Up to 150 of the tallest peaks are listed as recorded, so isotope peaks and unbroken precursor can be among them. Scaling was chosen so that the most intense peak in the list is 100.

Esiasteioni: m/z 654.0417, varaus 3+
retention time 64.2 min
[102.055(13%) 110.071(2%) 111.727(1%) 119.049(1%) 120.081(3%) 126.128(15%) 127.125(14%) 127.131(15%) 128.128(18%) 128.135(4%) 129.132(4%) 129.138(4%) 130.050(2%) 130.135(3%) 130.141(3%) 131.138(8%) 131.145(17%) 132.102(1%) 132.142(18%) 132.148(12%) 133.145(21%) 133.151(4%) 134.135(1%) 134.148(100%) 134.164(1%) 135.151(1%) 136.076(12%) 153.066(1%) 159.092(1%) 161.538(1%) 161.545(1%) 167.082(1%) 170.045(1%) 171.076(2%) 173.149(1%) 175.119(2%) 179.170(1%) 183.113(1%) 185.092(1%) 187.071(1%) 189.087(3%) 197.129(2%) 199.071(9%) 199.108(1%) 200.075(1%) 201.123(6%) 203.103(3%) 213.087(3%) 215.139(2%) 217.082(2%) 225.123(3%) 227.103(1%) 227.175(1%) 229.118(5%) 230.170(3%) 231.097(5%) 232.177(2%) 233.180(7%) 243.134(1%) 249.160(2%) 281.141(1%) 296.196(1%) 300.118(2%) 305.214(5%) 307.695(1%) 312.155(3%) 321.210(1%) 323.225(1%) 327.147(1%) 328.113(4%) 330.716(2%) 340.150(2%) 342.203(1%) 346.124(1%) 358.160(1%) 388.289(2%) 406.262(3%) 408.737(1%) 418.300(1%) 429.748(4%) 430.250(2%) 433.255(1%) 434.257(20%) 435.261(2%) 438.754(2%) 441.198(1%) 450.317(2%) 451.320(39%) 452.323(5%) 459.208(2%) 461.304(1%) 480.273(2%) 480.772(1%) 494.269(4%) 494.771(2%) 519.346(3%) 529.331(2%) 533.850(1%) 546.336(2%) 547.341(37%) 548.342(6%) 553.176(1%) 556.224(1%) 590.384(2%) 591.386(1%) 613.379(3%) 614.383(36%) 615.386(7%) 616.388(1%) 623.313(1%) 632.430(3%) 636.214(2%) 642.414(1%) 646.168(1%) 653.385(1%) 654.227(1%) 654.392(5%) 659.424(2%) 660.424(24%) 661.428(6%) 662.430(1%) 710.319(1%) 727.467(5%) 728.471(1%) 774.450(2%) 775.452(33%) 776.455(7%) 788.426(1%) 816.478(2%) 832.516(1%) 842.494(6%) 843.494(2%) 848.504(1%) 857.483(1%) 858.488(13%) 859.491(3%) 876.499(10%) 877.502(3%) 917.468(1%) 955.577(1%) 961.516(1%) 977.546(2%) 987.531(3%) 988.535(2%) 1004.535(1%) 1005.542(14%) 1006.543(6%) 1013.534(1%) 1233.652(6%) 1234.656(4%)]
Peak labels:
- 451.32: y1
- 614.38: y2
- 307.70: y2^2
- 727.47: y3
- 842.49: y4
- 955.58: y5
- 434.26: b1
- 547.34: b2
- 660.42: b3
- 775.45: b4
- 876.50: b5
- 1005.54: b6
- 1233.65: b8
- 529.33: b2-H2O
- 642.41: b3-H2O
- 858.49: b5-H2O
- 987.53: b6-H2O
- 406.26: a1
- 519.35: a2
- 632.43: a3
- 848.50: a5
- 977.55: a6
- 189.09: int DT-CO
- 199.07: int DT-H2O
- 201.12: int LD-CO
- 203.10: int TE-CO
- 213.09: int TE-H2O
- 215.14: int EL-CO
- 217.08: int DT
- 225.12: int EL-H2O
- 227.18: int LL
- 229.12: int LD
- 231.10: int TE
- 243.13: int EL
- 328.11: int DTE-H2O
- 340.15: int ELD-H2O
- 342.20: int LLD
- 346.12: int DTE
- 358.16: int ELD
- 459.21: int LDTE
- 102.06: E immonium
- 136.08: Y immonium
- 305.21: tag ion
- 126.13: tag reporter
- 127.13: tag reporter
- 127.13: tag reporter
- 128.13: tag reporter
- 128.14: tag reporter
- 129.13: tag reporter
- 129.14: tag reporter
- 130.14: tag reporter
- 130.14: tag reporter
- 131.14: tag reporter
- 131.15: tag reporter
- 132.14: tag reporter
- 132.15: tag reporter
- 133.15: tag reporter
- 133.15: tag reporter
- 134.15: tag reporter
- 135.15: tag reporter
- 200.08: int DT-H2O 13C
- 435.26: b1 13C
- 452.32: y1 13C
- 548.34: b2 13C
- 615.39: y2 13C
- 616.39: y2 13C2
- 661.43: b3 13C
- 662.43: b3 13C2
- 728.47: y3 13C
- 776.46: b4 13C
- 843.49: y4 13C
- 859.49: b5-H2O 13C
- 877.50: b5 13C
- 988.54: b6-H2O 13C
- 1006.54: b6 13C
- 1234.66: b8 13C
ID: (tmtpro)-ELLDTELDLYK(tmtpro) (0.99)
Mods: a TMTpro tag on the N-terminus and a TMTpro tag on K11; Elemental formula: C77[13C]14H148N14[15N]4O28; Calculated monoisotopic mass: 1959.1062 Da; Precursor error: -1.5 ppm; Matched intensity: 85%; Backbone bonds with an ion: 10 of 10; Source protein: RNA-binding protein 26 (RBM26, Q5T8P6); Location: 813-823; Species: Homo sapiens

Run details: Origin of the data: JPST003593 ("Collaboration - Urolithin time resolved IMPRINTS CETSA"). Taxonomy: Homo sapiens. Conditions of this sample: strain: HEK293; material: cells; fraction: 8. Cleavage enzyme: trypsin. Which instrument and fragmentation? Q Exactive and HCD.